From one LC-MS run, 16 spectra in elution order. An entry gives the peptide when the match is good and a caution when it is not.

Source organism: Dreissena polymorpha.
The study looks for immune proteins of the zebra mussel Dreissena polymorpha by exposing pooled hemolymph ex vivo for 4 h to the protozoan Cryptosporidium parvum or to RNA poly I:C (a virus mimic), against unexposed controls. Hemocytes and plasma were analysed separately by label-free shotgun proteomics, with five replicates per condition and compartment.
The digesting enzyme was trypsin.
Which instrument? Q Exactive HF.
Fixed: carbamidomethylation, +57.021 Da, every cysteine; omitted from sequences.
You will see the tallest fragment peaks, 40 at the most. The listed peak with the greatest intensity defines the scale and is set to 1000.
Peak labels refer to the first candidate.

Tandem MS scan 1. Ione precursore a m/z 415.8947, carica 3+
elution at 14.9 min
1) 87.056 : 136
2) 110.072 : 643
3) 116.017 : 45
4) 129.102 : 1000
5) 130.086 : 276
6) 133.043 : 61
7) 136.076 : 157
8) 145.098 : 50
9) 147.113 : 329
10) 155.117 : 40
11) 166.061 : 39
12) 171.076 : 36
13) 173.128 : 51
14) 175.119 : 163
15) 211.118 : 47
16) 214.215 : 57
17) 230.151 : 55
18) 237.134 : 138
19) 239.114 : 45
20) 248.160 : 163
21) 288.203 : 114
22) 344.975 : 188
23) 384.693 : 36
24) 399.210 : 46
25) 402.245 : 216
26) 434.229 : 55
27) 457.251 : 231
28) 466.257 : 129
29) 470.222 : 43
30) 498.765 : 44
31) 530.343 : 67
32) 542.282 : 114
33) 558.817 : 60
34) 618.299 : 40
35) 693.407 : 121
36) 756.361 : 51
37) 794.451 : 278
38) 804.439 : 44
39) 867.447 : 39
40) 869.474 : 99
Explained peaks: y1 +R = 175.119, y2 +L = 288.203, y3 +N = 402.245, y4 +K = 530.343, y5 +Y = 693.407, y6 +T = 794.451, y7++ +H = 466.257, y7-H2O++ = 457.251, a1 = 87.056, int. HT-CO = 211.118, int. VH = 237.134, int. HT = 239.114, immonium H = 110.072, immonium Y = 136.076
Best hit: NTVHTYKNLR
Conf.: 99%
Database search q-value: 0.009

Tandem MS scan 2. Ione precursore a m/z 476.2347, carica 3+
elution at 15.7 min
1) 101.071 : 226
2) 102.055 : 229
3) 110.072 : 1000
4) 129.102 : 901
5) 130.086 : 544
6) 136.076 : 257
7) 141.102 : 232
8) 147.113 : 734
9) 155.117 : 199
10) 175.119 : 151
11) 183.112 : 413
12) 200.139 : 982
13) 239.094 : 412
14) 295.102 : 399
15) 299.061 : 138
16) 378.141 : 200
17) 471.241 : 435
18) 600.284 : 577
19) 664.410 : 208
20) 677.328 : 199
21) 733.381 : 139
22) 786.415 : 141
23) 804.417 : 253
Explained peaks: -
Best hit: unidentified

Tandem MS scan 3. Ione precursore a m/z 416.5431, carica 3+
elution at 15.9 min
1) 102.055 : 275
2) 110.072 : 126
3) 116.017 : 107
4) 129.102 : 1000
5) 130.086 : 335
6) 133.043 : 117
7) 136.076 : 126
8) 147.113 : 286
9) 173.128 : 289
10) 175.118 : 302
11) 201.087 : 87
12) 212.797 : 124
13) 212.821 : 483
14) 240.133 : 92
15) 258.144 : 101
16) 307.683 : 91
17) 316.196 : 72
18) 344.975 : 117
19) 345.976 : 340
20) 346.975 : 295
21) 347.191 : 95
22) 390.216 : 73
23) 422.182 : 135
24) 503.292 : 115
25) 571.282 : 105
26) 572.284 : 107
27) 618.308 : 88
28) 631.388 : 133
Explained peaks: -
Best hit: no peptide assigned

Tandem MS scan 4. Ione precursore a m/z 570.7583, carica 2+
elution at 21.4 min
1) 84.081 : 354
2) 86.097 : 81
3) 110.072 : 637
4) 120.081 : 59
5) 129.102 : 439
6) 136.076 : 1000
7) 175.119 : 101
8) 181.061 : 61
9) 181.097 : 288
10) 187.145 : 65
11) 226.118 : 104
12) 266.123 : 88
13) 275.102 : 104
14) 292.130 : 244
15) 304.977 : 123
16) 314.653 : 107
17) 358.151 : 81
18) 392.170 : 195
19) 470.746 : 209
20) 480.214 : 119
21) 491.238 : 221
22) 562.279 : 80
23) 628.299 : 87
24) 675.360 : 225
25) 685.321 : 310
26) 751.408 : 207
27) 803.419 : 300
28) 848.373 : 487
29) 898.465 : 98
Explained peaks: -
Best hit: no peptide assigned

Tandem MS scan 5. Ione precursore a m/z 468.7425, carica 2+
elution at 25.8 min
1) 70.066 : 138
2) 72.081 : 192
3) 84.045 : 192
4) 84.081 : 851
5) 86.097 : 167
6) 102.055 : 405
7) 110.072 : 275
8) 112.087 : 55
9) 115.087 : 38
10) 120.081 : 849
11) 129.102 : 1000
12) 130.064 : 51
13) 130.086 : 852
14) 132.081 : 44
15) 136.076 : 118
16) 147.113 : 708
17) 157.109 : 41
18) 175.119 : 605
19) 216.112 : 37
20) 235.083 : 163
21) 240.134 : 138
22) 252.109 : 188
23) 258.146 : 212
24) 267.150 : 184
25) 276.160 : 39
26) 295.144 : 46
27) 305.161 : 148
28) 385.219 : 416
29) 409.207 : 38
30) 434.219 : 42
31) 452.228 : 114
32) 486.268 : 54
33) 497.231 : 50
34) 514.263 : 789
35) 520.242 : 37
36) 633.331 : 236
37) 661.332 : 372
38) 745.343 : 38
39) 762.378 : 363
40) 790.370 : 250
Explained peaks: y1 +K = 147.113, y2 +E = 276.160, b3 +RLD = 385.219, b4 +E = 514.263, b5 +F = 661.332, b6 +E = 790.370, y1-H2O = 129.102, y1-NH3 = 130.086, y2-H2O = 258.146, y6-H2O = 762.378, b4-NH3 = 497.231, a4 = 486.268, a5 = 633.331, immonium E-H2O = 84.045, immonium K-NH3 = 84.081, immonium L/I = 86.097, immonium E = 102.055, immonium R-NH3 = 112.087, immonium F = 120.081
Best hit: RLDEFEK
Conf.: 75%
Alternative assignments: anything else - 25%

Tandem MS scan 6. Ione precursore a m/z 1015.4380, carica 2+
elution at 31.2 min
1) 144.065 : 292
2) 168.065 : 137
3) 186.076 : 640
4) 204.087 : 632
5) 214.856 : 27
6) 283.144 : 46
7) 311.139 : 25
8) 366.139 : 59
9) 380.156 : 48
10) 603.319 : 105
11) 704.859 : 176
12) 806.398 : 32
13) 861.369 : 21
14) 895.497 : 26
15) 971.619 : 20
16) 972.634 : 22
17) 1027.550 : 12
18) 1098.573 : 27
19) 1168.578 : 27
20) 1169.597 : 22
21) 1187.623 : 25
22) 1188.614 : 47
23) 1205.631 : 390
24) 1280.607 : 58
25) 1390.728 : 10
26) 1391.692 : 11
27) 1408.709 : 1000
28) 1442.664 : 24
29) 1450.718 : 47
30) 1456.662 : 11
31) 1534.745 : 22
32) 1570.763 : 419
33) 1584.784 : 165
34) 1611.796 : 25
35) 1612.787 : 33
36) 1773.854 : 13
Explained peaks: -
Best hit: no confident match

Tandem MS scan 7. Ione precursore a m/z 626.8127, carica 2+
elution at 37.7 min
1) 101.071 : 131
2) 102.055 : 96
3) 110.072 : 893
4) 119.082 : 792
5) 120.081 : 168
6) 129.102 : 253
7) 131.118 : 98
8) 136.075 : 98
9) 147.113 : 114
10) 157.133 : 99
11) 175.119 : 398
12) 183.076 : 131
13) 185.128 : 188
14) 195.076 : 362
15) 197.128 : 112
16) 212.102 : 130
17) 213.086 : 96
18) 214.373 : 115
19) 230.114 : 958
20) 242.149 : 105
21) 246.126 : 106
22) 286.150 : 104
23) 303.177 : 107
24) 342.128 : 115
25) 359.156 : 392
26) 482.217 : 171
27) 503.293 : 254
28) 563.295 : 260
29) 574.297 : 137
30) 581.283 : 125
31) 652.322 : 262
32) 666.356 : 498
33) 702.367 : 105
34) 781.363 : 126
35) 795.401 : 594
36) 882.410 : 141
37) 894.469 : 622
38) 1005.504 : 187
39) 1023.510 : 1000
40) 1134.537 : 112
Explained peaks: -
Best hit: no reliable match
Several fragments fit a peptide of similar m/z: EAGNTEAVCFR [z=2] - y1 = 175.119, y3 = 482.217, y4 = 581.283, y5 = 652.322, y6 = 781.363, y7 = 882.410

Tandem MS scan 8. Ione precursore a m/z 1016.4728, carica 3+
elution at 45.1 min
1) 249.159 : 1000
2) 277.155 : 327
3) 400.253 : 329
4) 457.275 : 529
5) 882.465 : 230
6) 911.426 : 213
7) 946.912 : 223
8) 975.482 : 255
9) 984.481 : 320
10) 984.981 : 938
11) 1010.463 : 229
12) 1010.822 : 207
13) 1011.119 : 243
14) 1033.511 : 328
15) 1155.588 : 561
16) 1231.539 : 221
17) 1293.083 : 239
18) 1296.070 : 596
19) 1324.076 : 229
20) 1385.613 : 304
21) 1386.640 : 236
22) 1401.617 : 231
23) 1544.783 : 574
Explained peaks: -
Best hit: none found

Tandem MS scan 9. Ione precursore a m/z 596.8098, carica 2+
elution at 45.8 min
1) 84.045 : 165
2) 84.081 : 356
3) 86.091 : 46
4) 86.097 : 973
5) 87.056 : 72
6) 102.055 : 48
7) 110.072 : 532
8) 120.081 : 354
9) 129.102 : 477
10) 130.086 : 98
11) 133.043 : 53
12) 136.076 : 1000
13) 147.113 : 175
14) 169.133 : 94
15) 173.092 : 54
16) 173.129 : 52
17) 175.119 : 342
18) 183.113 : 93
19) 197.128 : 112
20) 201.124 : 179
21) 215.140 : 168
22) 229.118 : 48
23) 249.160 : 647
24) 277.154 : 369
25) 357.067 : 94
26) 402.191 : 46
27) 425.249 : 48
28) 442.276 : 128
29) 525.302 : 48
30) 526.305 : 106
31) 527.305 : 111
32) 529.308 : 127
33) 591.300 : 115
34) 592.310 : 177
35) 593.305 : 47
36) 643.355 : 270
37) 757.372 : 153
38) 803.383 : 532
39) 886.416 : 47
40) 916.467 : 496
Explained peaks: y1 +R = 175.119, y4 +PAV = 442.276, y5 +S = 529.308, y6 +N = 643.355, y7 +C = 803.383, y7++ = 402.191, y8 +L = 916.467, b2 +LY = 277.154, y4-NH3 = 425.249, a2 = 249.160, immonium L/I = 86.097, immonium N = 87.056, immonium C(cam) = 133.043, immonium Y = 136.076
Best hit: LYLCNSPAVR
Conf.: 95%
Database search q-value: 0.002

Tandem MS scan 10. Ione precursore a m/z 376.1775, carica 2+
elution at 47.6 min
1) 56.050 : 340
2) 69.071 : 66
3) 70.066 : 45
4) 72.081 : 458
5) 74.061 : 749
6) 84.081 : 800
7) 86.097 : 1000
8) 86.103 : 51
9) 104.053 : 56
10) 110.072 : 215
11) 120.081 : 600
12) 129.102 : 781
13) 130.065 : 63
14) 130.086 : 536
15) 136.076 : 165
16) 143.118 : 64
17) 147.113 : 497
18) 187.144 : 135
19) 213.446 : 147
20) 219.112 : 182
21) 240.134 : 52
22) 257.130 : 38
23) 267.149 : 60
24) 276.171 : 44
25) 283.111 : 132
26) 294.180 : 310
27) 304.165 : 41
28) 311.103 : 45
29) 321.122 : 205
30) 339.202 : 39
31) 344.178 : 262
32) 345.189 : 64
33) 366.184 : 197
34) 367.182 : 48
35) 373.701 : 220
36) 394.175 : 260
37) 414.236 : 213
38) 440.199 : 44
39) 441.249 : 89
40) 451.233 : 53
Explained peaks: -
Best hit: not identified

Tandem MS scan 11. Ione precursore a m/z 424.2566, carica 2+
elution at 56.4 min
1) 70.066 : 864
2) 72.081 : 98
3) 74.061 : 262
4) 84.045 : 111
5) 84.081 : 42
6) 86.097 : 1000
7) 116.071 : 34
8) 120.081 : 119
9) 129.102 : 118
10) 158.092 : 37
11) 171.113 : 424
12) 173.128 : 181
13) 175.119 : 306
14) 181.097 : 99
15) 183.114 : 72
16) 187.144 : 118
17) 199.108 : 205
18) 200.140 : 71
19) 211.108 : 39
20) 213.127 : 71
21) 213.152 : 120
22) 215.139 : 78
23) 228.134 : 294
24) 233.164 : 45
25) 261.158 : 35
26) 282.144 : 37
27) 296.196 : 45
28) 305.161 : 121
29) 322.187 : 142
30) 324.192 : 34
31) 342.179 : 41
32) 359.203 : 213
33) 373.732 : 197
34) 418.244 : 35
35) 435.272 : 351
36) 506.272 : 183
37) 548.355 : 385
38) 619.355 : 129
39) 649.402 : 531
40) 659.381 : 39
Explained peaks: y1 +R = 175.119, y2 +F = 322.187, y3 +L = 435.272, y4 +I = 548.355, y5 +T = 649.402, y6++ +P = 373.732, b2 +TP = 199.108, y1-NH3 = 158.092, y2-NH3 = 305.161, y3-NH3 = 418.244, b2-H2O = 181.097, b3-H2O = 282.144, a1 = 74.061, a2 = 171.113, int. TI-CO = 187.144, int. TI = 215.139, int. LF-CO = 233.164, int. LF = 261.158, immonium P = 70.066, immonium L/I = 86.097, immonium F = 120.081
Best hit: TPTILFR
Conf.: 98%
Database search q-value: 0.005

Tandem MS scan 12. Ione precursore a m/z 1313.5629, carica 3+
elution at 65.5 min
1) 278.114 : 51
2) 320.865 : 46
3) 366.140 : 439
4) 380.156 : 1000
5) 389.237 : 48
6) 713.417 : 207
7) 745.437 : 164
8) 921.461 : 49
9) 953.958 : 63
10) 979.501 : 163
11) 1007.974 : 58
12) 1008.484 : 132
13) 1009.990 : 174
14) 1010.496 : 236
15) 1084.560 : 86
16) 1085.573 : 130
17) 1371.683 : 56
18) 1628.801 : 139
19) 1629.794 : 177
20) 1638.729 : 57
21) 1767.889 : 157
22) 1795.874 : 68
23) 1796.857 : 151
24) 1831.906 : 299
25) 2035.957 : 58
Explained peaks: -
Best hit: unknown

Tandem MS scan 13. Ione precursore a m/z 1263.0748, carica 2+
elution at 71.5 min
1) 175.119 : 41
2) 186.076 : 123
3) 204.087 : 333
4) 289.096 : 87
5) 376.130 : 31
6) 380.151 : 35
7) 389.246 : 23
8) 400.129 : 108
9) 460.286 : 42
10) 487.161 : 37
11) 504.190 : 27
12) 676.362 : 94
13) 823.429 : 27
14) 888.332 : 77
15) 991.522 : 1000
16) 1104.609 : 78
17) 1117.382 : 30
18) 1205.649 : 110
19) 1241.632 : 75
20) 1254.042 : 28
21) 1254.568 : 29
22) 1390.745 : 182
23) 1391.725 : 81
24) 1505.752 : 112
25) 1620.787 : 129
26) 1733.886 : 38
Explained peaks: -
Best hit: no reliable match

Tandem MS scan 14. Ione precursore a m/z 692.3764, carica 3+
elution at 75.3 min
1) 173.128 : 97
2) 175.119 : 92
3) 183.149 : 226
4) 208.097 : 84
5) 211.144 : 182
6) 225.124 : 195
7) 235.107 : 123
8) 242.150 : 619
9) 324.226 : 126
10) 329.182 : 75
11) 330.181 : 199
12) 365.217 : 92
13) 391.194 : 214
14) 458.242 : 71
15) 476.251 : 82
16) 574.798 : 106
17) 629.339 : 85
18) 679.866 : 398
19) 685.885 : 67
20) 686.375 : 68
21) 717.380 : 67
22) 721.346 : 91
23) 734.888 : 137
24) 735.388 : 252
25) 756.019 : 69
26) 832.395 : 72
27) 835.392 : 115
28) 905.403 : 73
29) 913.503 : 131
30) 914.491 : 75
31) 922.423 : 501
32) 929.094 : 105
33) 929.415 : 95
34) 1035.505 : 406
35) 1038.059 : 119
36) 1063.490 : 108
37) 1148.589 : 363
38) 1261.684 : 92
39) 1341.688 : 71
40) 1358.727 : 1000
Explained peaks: -
Best hit: none found

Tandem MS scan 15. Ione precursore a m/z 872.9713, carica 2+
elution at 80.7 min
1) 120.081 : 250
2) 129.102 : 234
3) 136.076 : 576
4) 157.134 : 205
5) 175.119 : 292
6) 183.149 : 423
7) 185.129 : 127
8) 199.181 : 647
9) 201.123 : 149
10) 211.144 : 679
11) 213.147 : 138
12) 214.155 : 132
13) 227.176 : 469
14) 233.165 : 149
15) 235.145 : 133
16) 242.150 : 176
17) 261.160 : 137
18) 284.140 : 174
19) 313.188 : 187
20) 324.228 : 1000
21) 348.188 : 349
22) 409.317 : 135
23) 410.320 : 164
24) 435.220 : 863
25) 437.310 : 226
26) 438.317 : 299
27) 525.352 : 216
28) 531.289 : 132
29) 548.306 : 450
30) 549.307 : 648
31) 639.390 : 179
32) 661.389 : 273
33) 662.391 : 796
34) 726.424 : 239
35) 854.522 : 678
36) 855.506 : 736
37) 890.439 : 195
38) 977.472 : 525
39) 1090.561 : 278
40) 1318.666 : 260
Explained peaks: -
Best hit: unknown
Several fragments fit a peptide of similar m/z: QLAIDLISPTAMTVDR [z=2] - y1 = 175.119, b2 = 242.150, b3 = 313.188, y8 = 890.439, y9 = 977.472, y10 = 1090.561, y12 = 1318.666

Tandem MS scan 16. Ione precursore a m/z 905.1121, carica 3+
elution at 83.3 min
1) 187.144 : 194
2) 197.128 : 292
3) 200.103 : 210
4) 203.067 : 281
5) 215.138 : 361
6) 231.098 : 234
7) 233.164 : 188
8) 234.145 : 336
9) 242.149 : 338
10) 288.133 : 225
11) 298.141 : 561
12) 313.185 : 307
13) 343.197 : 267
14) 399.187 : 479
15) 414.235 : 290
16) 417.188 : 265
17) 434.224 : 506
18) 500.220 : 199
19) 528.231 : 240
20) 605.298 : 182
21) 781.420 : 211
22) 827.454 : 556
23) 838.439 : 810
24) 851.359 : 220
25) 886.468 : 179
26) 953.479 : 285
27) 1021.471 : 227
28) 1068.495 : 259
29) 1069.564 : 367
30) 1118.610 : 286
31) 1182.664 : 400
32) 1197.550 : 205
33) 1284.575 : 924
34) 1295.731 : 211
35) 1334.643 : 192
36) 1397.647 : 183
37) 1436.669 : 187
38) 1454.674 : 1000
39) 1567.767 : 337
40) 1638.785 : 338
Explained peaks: -
Best hit: no reliable match
Several fragments fit a peptide of similar m/z: DSITEWTIQAIGISEDDGPHIAESK [z=3] - b2 = 203.067, y2 = 234.145, y4 = 434.224, y7 = 781.420, y8 = 838.439, y10 = 1068.495, y12 = 1284.575, y13 = 1397.647, y14 = 1454.674, y15 = 1567.767